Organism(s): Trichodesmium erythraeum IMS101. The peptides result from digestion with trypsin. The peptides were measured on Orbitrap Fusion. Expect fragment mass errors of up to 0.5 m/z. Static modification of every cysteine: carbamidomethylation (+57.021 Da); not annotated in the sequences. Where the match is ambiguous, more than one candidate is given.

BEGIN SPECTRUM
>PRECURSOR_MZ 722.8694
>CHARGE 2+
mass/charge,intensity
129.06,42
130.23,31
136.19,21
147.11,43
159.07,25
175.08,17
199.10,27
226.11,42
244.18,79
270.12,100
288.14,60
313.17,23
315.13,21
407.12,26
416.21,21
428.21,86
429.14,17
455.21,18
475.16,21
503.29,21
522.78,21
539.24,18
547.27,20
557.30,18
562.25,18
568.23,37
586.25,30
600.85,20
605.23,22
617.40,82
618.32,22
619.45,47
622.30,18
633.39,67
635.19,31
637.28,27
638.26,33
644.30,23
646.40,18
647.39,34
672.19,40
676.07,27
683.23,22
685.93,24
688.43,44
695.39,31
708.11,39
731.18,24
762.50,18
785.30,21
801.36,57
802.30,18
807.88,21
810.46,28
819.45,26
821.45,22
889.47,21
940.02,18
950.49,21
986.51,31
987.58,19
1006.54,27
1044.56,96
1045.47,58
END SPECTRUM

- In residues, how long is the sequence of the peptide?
  13 residues in total.

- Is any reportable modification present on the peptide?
  No reportable modification.

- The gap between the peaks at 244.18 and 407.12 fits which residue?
  Here the gap is 162.94, a match for tyrosine (Y) with its residue mass of 163.06.

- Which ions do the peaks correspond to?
  y1 +K: 147.11
y2 +P: 244.18
y3 +Y: 407.12
y5 +PL: 617.40
y7 +SD: 819.45
y9 +PQ: 1044.56
y9++: 522.78
b2 +AS: 159.07
b3 +E: 288.14
y1-H2O: 129.06
y2-H2O: 226.11
y4-NH3: 503.29
b3-H2O: 270.12
b7-H2O: 695.39
b8-H2O: 810.46
imm Y: 136.19
y5 isotope: 618.32
y9 isotope: 1045.47

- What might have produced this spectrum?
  {"ASEIPQSDPLYPK": "99%"}